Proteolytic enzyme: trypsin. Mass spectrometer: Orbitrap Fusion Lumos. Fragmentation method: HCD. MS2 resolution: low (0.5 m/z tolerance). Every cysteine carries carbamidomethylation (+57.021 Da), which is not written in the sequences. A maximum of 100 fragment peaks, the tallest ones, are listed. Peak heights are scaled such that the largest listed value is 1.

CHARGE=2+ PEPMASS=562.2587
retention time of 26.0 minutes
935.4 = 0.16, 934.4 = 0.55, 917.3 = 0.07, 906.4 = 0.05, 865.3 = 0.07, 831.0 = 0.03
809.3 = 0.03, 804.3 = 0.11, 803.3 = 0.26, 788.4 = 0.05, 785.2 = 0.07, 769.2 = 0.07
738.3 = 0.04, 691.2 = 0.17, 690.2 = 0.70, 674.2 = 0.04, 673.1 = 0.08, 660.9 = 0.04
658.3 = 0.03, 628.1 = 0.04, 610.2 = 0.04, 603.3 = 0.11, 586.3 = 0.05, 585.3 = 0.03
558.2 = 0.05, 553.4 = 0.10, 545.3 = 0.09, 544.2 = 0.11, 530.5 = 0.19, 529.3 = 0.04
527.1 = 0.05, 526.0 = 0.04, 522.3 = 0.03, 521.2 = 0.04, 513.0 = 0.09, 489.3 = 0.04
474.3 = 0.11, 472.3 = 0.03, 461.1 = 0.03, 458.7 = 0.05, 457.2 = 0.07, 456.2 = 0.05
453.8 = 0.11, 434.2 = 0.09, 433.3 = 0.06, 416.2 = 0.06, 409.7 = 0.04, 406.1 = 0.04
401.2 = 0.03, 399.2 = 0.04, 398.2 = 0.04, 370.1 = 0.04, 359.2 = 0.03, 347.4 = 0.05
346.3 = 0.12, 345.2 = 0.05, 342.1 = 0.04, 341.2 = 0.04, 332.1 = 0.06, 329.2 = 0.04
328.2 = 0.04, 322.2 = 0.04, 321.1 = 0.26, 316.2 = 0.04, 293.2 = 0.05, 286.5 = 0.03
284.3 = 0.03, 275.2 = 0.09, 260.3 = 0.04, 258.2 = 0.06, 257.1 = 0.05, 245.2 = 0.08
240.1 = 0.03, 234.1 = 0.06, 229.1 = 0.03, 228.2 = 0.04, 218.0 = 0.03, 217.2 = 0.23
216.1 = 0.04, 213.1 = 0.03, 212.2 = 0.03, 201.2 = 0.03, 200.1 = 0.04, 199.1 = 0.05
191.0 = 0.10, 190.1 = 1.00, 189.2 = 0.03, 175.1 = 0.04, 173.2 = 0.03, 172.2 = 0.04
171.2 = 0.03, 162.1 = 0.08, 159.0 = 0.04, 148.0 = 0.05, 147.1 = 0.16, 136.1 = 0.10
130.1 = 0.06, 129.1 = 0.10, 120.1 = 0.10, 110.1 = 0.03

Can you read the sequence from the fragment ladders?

The 2+ precursor at m/z 562.2587 corresponds to a neutral mass of 1122.503 Da.

With water plus a proton (19.018) as the starting point, the y ladder from the C-terminus reads:
y1 147.1: +128.1 = K/Q
y2 275.2: +128.1 = K/Q
y3 346.3: +71.1 = A
y4 474.3: +128.0 = K/Q
y5 603.3: +129.0 = E
y6 690.2: +86.9 = S
y7 803.3: +113.1 = L/I
y8 934.4: +131.1 = M
Remaining mass between the last y ion and MH+: 189.1 = unidentified residues

The b series is read from the N-terminus and starts from a proton (1.007):
b ion 190.1: +189.1 = unidentified residues
b ion 321.1: +131.0 = M
b ion 434.2: +113.1 = L/I
b ion 521.2: +87.0 = S

Combined: [189.1 Da]MLSE(K/Q)A(K/Q)(K/Q). These steps give only the mass of each gap. Mass does not tell L from I, so L stands for either.

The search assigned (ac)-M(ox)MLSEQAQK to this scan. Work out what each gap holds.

(ac)-M(ox) accounts for the 189.1 gap (calc. 189.046).
Calculated mass 1122.505 Da; observed 1122.503 Da.

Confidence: near certain, 98%
Fragment ions:
129.1  y1-H2O
147.1  y1
162.1  a1
190.1  b1
257.1  y2-H2O
258.2  y2-NH3
275.2  y2
321.1  b2
328.2  y3-H2O
346.3  y3
416.2  b3-H2O
434.2  b3
474.3  y4
521.2  b4
553.4  parent-H2O²⁺
585.3  y5-H2O
586.3  y5-NH3
603.3  y5
690.2  y6
691.2  y6 13C
803.3  y7
804.3  y7 13C
934.4  y8
935.4  y8 13C